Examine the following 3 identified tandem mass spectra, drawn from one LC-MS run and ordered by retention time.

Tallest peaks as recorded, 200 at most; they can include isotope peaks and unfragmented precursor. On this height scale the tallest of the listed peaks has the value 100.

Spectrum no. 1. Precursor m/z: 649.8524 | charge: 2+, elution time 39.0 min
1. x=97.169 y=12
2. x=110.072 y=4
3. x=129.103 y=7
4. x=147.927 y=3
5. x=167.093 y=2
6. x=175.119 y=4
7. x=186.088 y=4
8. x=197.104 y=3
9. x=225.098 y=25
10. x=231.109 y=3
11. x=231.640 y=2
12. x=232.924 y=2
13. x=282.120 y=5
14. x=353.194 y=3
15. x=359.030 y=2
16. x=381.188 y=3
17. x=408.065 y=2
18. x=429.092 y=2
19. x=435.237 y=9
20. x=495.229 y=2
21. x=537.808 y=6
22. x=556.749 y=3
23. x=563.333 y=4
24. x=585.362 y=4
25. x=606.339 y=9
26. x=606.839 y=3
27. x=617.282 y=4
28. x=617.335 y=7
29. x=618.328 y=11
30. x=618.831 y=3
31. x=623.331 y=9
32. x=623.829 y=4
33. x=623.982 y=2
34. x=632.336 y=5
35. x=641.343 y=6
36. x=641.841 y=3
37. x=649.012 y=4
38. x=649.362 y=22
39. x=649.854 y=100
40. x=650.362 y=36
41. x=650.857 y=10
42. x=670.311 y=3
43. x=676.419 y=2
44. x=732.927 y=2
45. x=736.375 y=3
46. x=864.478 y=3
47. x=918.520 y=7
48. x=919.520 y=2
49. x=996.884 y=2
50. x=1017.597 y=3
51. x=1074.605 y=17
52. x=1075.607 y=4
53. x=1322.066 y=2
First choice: SHGVNQLKPYR, 0.99
Intensity explained: 66%
Cleavages seen: 9 of 10
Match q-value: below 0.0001
Organism: Drosophila melanogaster
Observed mass: 1297.690 Da
Order not shown by the fragments: P9-Y10
Annotated peaks: 110.072 [imm(H)]; 175.119 [y1]; 197.104 [a2]; 225.098 [b2]; 282.120 [b3]; 353.194 [a4]; 381.188 [b4]; 435.237 [y3]; 495.229 [b5]; 537.808 [y9^2+]; 563.333 [y4]; 606.339 [y10^2+]; 606.839 [y10^2+ isotope]; 641.343 [precursor-17^2+]; 641.841 [precursor-17^2+ isotope]; 649.854 [precursor^2+]; 650.362 [precursor^2+ isotope]; 676.419 [y5]; 736.375 [b7]; 864.478 [b8]; 918.520 [y7]; 919.520 [y7 isotope]; 1017.597 [y8]; 1074.605 [y9]; 1075.607 [y9 isotope]

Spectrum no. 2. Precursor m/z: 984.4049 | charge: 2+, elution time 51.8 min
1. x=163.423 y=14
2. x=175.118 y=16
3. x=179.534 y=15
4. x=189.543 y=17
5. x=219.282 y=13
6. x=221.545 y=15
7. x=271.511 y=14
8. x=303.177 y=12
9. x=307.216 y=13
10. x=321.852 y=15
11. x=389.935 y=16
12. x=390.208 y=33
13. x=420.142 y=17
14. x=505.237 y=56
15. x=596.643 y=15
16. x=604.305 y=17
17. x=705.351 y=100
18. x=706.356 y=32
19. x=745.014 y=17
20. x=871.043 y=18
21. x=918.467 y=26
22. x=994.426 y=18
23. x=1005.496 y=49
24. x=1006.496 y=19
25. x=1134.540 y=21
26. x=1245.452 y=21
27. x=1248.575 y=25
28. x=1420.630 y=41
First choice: SSEDEGDNESNVTVDSGAR, 0.99
Intensity explained: 68%
Cleavages seen: 11 of 18
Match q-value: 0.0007
Observed mass: 1966.795 Da
Order not shown by the fragments: S1-E5, G6-D7, N11-V12, G17-A18
Annotated peaks: 175.118 [y1]; 303.177 [y3]; 390.208 [y4]; 505.237 [y5]; 604.305 [y6]; 705.351 [y7]; 706.356 [y7 isotope]; 918.467 [y9]; 1005.496 [y10]; 1006.496 [y10 isotope]; 1134.540 [y11]; 1245.452 [b12-18]; 1248.575 [y12]; 1420.630 [y14]

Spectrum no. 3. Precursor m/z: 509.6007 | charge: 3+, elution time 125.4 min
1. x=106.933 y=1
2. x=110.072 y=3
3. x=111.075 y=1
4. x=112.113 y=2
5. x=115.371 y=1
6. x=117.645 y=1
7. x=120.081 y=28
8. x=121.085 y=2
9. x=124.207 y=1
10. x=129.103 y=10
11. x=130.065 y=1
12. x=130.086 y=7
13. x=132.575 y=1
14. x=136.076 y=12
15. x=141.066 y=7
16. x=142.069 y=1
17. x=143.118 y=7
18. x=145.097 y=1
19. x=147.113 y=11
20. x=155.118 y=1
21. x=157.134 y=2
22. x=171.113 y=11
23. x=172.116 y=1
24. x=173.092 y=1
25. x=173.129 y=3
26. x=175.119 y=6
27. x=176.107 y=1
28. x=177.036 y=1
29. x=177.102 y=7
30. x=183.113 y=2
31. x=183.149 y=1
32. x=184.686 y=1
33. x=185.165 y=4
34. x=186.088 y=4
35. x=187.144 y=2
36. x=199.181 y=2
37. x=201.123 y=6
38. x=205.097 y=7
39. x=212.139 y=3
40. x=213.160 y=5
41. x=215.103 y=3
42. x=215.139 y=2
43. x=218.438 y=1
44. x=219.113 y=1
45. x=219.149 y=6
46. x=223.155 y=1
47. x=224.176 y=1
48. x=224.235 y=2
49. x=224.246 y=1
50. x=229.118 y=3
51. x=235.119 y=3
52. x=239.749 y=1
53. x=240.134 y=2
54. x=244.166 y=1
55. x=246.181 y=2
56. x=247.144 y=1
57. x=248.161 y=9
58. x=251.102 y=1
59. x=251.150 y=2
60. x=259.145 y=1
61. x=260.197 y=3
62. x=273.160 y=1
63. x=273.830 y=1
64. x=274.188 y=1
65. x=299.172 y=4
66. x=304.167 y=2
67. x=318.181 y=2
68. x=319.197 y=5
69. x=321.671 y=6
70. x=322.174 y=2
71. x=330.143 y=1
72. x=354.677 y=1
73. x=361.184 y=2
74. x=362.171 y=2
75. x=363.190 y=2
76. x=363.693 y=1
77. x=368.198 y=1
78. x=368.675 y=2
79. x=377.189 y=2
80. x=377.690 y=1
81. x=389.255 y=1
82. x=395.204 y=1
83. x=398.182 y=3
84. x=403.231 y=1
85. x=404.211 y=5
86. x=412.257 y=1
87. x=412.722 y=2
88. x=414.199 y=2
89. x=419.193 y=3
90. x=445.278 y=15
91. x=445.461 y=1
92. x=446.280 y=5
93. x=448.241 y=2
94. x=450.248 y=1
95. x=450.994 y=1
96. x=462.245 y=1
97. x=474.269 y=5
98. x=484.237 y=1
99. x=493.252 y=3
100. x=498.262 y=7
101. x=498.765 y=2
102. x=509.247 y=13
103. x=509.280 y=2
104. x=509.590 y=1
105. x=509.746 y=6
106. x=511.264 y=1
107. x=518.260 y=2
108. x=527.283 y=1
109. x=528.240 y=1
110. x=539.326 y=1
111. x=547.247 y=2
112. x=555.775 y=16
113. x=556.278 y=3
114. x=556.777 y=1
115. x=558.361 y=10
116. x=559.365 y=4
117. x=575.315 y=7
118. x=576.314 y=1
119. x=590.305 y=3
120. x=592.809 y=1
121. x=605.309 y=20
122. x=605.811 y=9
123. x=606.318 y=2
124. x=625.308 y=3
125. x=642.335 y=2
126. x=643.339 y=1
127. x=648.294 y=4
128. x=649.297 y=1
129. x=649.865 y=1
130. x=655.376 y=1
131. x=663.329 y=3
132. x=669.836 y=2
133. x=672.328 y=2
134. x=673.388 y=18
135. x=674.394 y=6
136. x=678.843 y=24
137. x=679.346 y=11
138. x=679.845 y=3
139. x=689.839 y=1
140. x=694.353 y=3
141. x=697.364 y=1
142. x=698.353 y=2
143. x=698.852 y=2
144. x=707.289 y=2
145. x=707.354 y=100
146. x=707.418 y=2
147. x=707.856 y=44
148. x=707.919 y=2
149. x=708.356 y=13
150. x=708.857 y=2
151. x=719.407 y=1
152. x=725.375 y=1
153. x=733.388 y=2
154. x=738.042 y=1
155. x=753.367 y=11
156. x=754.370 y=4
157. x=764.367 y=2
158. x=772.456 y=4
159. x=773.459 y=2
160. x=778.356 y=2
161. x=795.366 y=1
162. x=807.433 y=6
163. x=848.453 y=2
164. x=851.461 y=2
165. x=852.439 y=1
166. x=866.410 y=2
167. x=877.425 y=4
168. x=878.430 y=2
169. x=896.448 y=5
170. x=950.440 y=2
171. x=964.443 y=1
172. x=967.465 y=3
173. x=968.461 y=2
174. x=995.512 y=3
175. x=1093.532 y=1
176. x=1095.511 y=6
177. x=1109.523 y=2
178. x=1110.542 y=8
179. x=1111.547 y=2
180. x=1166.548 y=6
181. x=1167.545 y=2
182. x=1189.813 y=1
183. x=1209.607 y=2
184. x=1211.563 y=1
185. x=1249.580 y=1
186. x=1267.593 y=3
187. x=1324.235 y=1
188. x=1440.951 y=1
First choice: IGFVDVYREEATK, 0.99
Intensity explained: 54%
Cleavages seen: 11 of 12
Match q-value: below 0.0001
Organism: Drosophila melanogaster
Observed mass: 1525.780 Da
Order not shown by the fragments: R8-E9
Annotated peaks: 120.081 [imm(F)]; 121.085 [imm(F) isotope]; 129.103 [y1-18]; 130.086 [y1-17]; 136.076 [imm(Y)]; 143.118 [a2]; 145.097 [internal AT-28]; 147.113 [y1]; 171.113 [b2]; 172.116 [b2 isotope]; 173.092 [internal AT]; 177.102 [internal GF-28]; 205.097 [internal GF]; 215.103 [internal VD]; 219.149 [internal FV-28]; 247.144 [internal FV]; 248.161 [y2]; 304.167 [internal GFV]; 318.181 [b3]; 319.197 [y3]; 362.171 [internal FVD]; 419.193 [internal GFVD]; 448.241 [y4]; 498.262 [y8^2+]; 498.765 [y8^2+ isotope]; 555.775 [y9^2+]; 556.278 [y9^2+ isotope]; 556.777 [y9^2+ 2nd isotope]; 605.309 [y10^2+]; 605.811 [y10^2+ isotope]; 606.318 [y10^2+ 2nd isotope]; 669.836 [y11-18^2+]; 678.843 [y11^2+]; 679.346 [y11^2+ isotope]; 679.845 [y11^2+ 2nd isotope]; 698.353 [y12-18^2+]; 698.852 [y12-18^2+ isotope]; 707.354 [y12^2+]; 707.856 [y12^2+ isotope]; 708.356 [y12^2+ 2nd isotope]; 708.857 [y12^2+ 3rd isotope]; 733.388 [y6]; 896.448 [y7]; 995.512 [y8]; 1110.542 [y9]; 1111.547 [y9 isotope]; 1209.607 [y10]
Probably co-isolated: YPHLGGQVDIGQLK, charge 3, m/z 508.94; its peaks: 260.197 [y2]; 398.182 [b3]; 445.278 [y4]; 511.264 [b4]; 558.361 [y5]; 625.308 [b6]; 673.388 [y6]; 753.367 [b7]; 772.456 [y7]; 852.439 [b8]; 967.465 [b9]

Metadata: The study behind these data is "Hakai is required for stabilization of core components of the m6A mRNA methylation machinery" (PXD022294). Species of origin: Drosophila melanogaster. Sample conditions: strain: S2R+; material: cells; genotype: control knockdown (lacZ dsRNA). The protease here was trypsin. MS instrument: Q Exactive Plus | fragmentation: HCD.